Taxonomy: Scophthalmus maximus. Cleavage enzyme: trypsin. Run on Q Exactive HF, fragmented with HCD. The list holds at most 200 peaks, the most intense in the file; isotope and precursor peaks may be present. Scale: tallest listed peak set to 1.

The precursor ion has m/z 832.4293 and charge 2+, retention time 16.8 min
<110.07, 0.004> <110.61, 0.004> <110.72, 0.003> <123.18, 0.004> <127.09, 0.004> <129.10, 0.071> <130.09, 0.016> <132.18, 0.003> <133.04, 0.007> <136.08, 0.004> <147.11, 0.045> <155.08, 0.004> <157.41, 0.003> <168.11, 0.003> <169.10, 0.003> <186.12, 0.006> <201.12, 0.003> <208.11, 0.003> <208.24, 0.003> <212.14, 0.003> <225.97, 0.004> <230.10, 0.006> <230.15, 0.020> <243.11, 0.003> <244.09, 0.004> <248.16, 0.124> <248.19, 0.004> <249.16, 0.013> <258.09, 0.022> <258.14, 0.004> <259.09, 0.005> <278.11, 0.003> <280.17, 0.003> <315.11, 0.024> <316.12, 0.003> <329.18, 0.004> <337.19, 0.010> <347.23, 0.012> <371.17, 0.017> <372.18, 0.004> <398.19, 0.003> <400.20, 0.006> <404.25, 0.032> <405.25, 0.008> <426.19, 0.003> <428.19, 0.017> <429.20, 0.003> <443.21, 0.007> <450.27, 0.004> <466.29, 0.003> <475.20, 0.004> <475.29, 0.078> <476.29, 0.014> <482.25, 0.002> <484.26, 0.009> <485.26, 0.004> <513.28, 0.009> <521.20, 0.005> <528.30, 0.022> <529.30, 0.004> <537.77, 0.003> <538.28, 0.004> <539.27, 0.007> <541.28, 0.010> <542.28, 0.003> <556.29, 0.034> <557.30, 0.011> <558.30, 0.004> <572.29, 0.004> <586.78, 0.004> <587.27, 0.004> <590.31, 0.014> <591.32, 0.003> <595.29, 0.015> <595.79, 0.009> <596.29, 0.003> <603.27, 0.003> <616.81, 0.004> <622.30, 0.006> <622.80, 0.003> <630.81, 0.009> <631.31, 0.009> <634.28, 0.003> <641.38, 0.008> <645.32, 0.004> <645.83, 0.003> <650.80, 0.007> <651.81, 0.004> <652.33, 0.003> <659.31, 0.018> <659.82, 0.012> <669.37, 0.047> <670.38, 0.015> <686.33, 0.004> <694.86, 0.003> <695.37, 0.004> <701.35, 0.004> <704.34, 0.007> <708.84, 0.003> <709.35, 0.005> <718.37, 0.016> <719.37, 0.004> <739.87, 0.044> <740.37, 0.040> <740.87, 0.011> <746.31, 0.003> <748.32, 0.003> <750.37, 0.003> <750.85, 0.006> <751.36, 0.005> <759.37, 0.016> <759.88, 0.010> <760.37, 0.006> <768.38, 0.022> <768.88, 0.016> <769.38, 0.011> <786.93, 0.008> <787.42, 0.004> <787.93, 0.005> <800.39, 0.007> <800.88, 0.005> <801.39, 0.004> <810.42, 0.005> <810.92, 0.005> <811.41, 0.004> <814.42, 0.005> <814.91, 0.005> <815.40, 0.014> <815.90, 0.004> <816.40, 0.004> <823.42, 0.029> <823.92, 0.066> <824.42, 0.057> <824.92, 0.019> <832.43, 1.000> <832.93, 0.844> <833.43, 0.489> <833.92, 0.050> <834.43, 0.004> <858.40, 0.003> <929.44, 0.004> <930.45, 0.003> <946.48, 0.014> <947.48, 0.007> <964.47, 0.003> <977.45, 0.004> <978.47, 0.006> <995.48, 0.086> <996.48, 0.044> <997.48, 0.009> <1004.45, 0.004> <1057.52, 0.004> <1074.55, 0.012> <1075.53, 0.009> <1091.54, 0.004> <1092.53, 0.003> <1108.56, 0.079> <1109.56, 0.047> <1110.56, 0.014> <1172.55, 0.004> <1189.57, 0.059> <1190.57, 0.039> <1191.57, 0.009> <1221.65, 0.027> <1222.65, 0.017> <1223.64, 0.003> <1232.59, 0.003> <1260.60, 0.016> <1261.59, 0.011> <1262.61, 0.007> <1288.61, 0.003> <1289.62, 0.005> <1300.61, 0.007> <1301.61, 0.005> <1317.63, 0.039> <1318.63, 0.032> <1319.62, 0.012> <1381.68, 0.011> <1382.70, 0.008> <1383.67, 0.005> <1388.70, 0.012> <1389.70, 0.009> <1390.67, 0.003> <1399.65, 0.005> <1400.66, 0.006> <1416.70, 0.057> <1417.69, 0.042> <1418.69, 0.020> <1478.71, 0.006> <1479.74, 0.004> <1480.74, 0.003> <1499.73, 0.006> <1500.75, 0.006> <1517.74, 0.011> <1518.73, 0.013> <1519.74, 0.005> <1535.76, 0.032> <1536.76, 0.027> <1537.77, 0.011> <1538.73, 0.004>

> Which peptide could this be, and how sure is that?
KGPC[+57.0215]IIYNQDAGVTK (confident)

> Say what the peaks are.
127.09 int GP-CO, 129.10 y1-H2O, 130.09 y1-NH3, 133.04 immonium C(cam), 136.08 immonium Y, 147.11 y1, 155.08 int GP, 168.11 b2-H2O, 169.10 b2-NH3, 186.12 b2, 201.12 int VT, 230.10 int PC[+57.0215]-CO, 230.15 y2-H2O, 243.11 int NQ, 244.09 int QD, 248.16 y2, 249.16 y2 isotope, 258.09 int PC[+57.0215], 258.14 int GVT, 259.09 int PC[+57.0215] isotope, 278.11 int YN, 315.11 int GPC[+57.0215], 316.12 int GPC[+57.0215] isotope, 329.18 int AGVT, 347.23 y3, 371.17 int PC[+57.0215]I, 372.18 int PC[+57.0215]I isotope, 404.25 y4, 405.25 y4 isotope, 426.19 b4-NH3, 428.19 int GPC[+57.0215]I, 429.20 int GPC[+57.0215]I isotope, 443.21 b4, 475.29 y5, 476.29 y5 isotope, 484.26 int PC[+57.0215]II, 485.26 int PC[+57.0215]II isotope, 521.20 int YNQD, 528.30 a5, 529.30 a5 isotope, 537.77 b9^2, 538.28 b5-H2O, 539.27 b5-NH3, 556.29 b5, 557.30 b5 isotope, 558.30 b5 2nd isotope, 586.78 b10-NH3^2, 590.31 y6, 591.32 y6 isotope, 595.29 b10^2, 595.79 b10^2 isotope, 596.29 b10^2 2nd isotope, 622.30 b11-NH3^2, 622.80 b11-NH3^2 isotope, 630.81 b11^2, 631.31 b11^2 isotope, 641.38 a6, 650.80 b12-NH3^2, 659.31 b12^2, 659.82 b12^2 isotope, 669.37 b6, 670.38 b6 isotope, 701.35 y7-NH3, 708.84 b13^2, 718.37 y7, 719.37 y7 isotope, 739.87 y13^2, 740.37 y13^2 isotope, 740.87 y13^2 2nd isotope, 750.37 b14-H2O^2, 750.85 b14-NH3^2, 751.36 b14-NH3^2 isotope, 759.37 b14^2, 759.88 b14^2 isotope, 768.38 y14^2, 768.88 y14^2 isotope, 814.42 b7-H2O, 815.40 b7-NH3, 816.40 b7-NH3 isotope, 823.42 precursor-H2O^2, 823.92 precursor-NH3^2, 824.42 precursor-NH3^2 isotope, 824.92 precursor-NH3^2 2nd isotope, 832.43 precursor^2, 832.93 precursor^2 isotope, 833.43 precursor^2 2nd isotope, 833.92 precursor^2 3rd isotope, 929.44 b8-NH3, 930.45 b8-NH3 isotope, 946.48 b8, 947.48 b8 isotope, 977.45 y9-H2O, 995.48 y9, 996.48 y9 isotope, 997.48 y9 2nd isotope, 1057.52 b9-NH3, 1074.55 b9, 1091.54 y10-NH3, 1092.53 y10-NH3 isotope, 1108.56 y10, 1109.56 y10 isotope, 1110.56 y10 2nd isotope, 1172.55 b10-NH3, 1189.57 b10, 1190.57 b10 isotope, 1191.57 b10 2nd isotope, 1221.65 y11, 1222.65 y11 isotope, 1260.60 b11, 1261.59 b11 isotope, 1300.61 b12-NH3, 1301.61 b12-NH3 isotope, 1317.63 b12, 1318.63 b12 isotope, 1319.62 b12 2nd isotope, 1381.68 y12, 1388.70 a13, 1389.70 a13 isotope, 1399.65 b13-NH3, 1400.66 b13-NH3 isotope, 1416.70 b13, 1417.69 b13 isotope, 1418.69 b13 2nd isotope, 1478.71 y13, 1499.73 b14-H2O, 1517.74 b14, 1518.73 y14-NH3, 1519.74 y14-NH3 isotope, 1535.76 y14, 1536.76 y14 isotope, 1537.77 y14 2nd isotope

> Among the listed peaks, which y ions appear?
y1, y2, y3, y4, y5, y6, y7, y9, y10, y11, y12, y13 and y14.